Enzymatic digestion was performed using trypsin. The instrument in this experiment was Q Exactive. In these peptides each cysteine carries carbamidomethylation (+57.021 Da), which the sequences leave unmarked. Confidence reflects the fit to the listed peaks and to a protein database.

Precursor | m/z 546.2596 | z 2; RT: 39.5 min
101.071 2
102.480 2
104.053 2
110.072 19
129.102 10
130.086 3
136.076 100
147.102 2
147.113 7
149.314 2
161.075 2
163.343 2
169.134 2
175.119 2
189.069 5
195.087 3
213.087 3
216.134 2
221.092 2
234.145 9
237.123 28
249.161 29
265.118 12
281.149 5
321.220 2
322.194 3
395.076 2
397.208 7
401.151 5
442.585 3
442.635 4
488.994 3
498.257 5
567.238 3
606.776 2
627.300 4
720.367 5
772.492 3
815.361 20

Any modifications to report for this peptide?
None to report.

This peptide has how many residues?
9 residues in total.

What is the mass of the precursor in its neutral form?
A neutral mass of 1090.505 Da follows from (m/z − 1.00728) × 2.

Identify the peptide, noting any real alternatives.
LYGMETYSK
Confidence: 99%
Could also be: -

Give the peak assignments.
104.053: imm(M); 129.102: y1-H2O; 130.086: y1-NH3; 136.076: imm(Y); 147.113: y1; 161.075: int. GM-CO; 189.069: int. GM; 216.134: y2-H2O; 221.092: int. YG; 234.145: y2; 237.123: int. TY-CO; 249.161: a2; 265.118: int. TY; 397.208: y3; 498.257: y4; 627.300: y5; 815.361: y7

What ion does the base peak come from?
m/z 136.076 is assigned as imm(Y), that is, the immonium ion of tyrosine.

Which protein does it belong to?
Bacterial surface antigen (D15) domain-containing protein (HMPREF9195_01958, A0AA87NLP9, Treponema medium), residues 214 to 222.